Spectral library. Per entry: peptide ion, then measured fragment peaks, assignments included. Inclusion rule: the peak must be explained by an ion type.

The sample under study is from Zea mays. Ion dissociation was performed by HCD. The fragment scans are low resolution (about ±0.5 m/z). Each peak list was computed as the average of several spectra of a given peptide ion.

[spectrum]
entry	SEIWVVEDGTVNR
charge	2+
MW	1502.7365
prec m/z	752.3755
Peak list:
159.0 = 33 imm W; 175.1 = 24 y1; 189.0 = 18 a2; 217.0 = 61 b2;
272.1 = 17 y2-17; 289.1 = 9 y2; 330.1 = 35 b3; 370.1 = 10 y3-18;
472.1 = 7 y4-17; 488.3 = 7 a4; 489.4 = 8 y4; 516.2 = 28 b4;
517.2 = 10 b4+i; 546.2 = 56 y5; 547.2 = 19 y5+i; 597.3 = 7 b5-18;
615.3 = 12 b5; 661.3 = 22 y6; 662.3 = 10 y6+i; 790.3 = 43 y7;
791.3 = 17 y7+i; 889.4 = 100 y8; 890.4 = 47 y8+i; 988.4 = 69 y9;
989.4 = 37 y9+i; 1174.5 = 34 y10; 1175.5 = 31 y10+i
Assignment confidence: 99%

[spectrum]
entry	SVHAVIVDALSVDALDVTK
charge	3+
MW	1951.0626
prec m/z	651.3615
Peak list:
159.1 = 42 a2; 187.2 = 54 b2; 248.2 = 24 y2; 324.2 = 24 b3;
347.3 = 22 y3; 395.3 = 38 b4; 411.3 = 16 b8^2; 444.4 = 19 y4-18;
446.8 = 16 b9^2; 462.4 = 28 y4; 494.4 = 62 b5; 575.4 = 22 y5;
607.4 = 53 b6; 608.4 = 14 b6+i; 646.5 = 37 y6; 706.5 = 29 b7;
761.5 = 100 y7; 762.5 = 28 y7+i; 793.5 = 21 a8; 821.6 = 65 b8;
822.6 = 20 b8+i; 860.6 = 59 y8; 892.6 = 88 b9; 893.6 = 24 b9+i;
947.6 = 80 y9; 948.7 = 21 y9+i
Assignment confidence: 99%

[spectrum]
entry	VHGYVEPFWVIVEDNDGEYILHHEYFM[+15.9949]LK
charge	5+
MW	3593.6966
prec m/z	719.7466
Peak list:
129.1 = 14 y1-18; 136.1 = 27 imm Y; 147.1 = 11 y1; 159.1 = 100 imm W;
237.1 = 15 b2; 294.2 = 13 b3; 391.9 = 14 b7^2; 457.3 = 26 b4;
556.4 = 25 b5; 558.4 = 21 b9^2; 560.9 = 22 y8^2; 617.5 = 17 y9^2;
685.4 = 79 b6; 686.4 = 23 b6+i; 755.7 = 30 y11^2; 782.5 = 12 b7;
848.7 = 30 y13^2; 901.5 = 13 a8; 906.3 = 16 y14^2; 929.5 = 71 b8;
930.5 = 31 b8+i; 963.2 = 22 y15^2; 983.5 = 18 y7; 984.5 = 11 y7+i;
1020.8 = 43 y16^2; 1076.2 = 18 y17-18^2; 1085.3 = 38 y17^2; 1120.6 = 14 y8;
1134.8 = 24 y18^2; 1233.6 = 12 y9
Assignment confidence: 99%

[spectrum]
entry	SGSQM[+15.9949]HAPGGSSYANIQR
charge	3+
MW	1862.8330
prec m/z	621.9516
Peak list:
136.0 = 71 imm Y; 145.1 = 12 b2; 175.1 = 32 y1; 286.2 = 15 y2-17;
303.2 = 17 y2; 358.2 = 15 b7^2; 416.3 = 19 y3; 454.8 = 20 b10-18^2;
498.4 = 11 y9^2 or b11-18^2; 530.4 = 61 y4; 531.4 = 18 y4+i; 584.4 = 11 y5-17;
601.4 = 100 y5; 602.5 = 32 y5+i; 679.4 = 25 y13^2; 715.4 = 41 b7;
764.6 = 54 y6; 765.5 = 20 y6+i; 834.5 = 11 y7-17; 851.6 = 47 y7;
938.5 = 41 y8; 995.6 = 17 y9; 1052.6 = 20 y10; 1149.6 = 28 y11;
1150.7 = 13 y11+i
Assignment confidence: 99%

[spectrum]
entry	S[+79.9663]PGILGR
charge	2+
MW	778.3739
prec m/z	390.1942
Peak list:
157.1 = 3 y1-18; 158.1 = 9 y1-17; 167.1 = 10 b2-98; 175.0 = 22 y1;
215.1 = 13 y2-17; 224.1 = 100 b3-98; 232.2 = 17 y2; 265.1 = 4 b2;
306.8 = 10 y6^2; 328.2 = 11 y3-17; 337.1 = 2 b4-98; 341.3 = 10 precursor-98^2;
345.2 = 49 y3; 441.3 = 3 y4-17; 458.4 = 81 y4; 459.3 = 14 y4+i;
515.4 = 52 y5; 516.3 = 12 y5+i; 612.4 = 8 y6; 613.3 = 2 y6+i
Assignment confidence: 99%

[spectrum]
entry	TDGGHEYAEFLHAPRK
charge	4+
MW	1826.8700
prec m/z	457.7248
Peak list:
136.1 = 53 imm Y; 147.2 = 16 y1; 189.2 = 16 a2; 217.2 = 20 b2;
383.3 = 17 y3-17; 400.3 = 46 y3; 434.9 = 17 y7^2; 471.4 = 80 y4;
472.3 = 17 y4+i; 500.2 = 23 y12^3; 538.1 = 17 y14^3; 561.4 = 65 b15^3;
576.5 = 20 y15^3; 608.5 = 100 y5; 609.5 = 28 y5+i; 616.6 = 22 y10^2;
679.5 = 38 b12^2; 721.5 = 22 y6
Assignment confidence: 99%